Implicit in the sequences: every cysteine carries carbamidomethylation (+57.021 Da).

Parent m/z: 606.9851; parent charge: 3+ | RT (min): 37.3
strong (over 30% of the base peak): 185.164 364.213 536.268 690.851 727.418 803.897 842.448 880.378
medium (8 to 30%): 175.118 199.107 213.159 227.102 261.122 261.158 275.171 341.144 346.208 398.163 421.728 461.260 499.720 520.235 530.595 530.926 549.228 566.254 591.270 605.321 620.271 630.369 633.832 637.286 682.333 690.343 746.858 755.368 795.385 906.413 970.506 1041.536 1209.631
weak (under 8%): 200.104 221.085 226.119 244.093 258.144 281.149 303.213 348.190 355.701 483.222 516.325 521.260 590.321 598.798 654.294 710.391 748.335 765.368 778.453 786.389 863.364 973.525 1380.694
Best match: VIPENGPAAQDPNNVKR
Confidence in the match: 0.99
PTMs: none
Theoretical neutral mass: 1817.9384 Da
Bonds covered: 13 of 16
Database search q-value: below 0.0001
Observed mass: 1817.933 Da
Order taken from the database: V1-I2, P7-A8, N14-V15
Fragment matches: 175.118 = y1, 185.164 = a2, 199.107 = int(PE-CO), 200.104 = int(AQ), 213.159 = b2, 226.119 = int(GPA), 227.102 = int(PE), 244.093 = int(EN), 303.213 = y2, 341.144 = int(PEN), 355.701 = y6-NH3^2, 364.213 = y6^2, 398.163 = int(PENG), 421.728 = y7^2, 483.222 = int(PAAQD), 516.325 = y4, 536.268 = b5-NH3, 566.254 = int(PENGPA), 605.321 = y11^2, 630.369 = y5, 633.832 = y12^2, 682.333 = y13-NH3^2, 690.343 = b7-NH3, 690.851 = y13^2, 710.391 = y6-NH3, 727.418 = y6, 746.858 = y14-NH3^2, 755.368 = y14^2, 795.385 = y15-NH3^2, 803.897 = y15^2, 842.448 = y7, 970.506 = y8, 1041.536 = y9, 1209.631 = y11, 1380.694 = y13

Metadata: Sample organism: Cricetulus griseus. Experimental condition: strain: CHO-K1 (monoclonal antibody producing); material: cells; medium: SFM-II; treatment: temperature shift to 31 °C. Enzymatic digestion was performed using trypsin. Instrument: Orbitrap Eclipse, HCD.